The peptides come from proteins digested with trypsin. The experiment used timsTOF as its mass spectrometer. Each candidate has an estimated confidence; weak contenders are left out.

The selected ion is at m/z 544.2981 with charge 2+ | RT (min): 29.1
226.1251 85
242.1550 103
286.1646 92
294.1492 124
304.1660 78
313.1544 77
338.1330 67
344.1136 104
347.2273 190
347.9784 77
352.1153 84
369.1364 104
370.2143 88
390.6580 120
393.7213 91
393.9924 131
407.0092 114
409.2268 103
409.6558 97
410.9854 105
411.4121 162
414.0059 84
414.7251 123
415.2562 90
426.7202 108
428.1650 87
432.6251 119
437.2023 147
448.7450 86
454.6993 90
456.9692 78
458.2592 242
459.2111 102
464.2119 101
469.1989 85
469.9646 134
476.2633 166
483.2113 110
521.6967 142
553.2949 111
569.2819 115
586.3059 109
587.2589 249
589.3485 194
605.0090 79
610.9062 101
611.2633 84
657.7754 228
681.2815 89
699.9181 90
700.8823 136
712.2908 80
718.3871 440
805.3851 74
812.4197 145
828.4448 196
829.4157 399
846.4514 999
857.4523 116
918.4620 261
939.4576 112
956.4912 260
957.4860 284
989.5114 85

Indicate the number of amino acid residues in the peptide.
9 residues in total.

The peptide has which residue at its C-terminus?
Lysine (K)

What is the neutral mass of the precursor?
In daltons, 1086.582, from (m/z − 1.00728) × 2.

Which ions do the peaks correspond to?
y3 +SLK 347.2273
y4 +E 476.2633
y5 +I 589.3485
y6 +E 718.3871
y7 +Q 846.4514
b3 +LQQ 370.2143
y4-H2O 458.2592
y7-H2O 828.4448
y7-NH3 829.4157
y7-H2O^2 414.7251
y8-H2O 956.4912
y8-NH3 957.4860

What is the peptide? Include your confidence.
LQQEIESLK
Confidence in the match: 0.99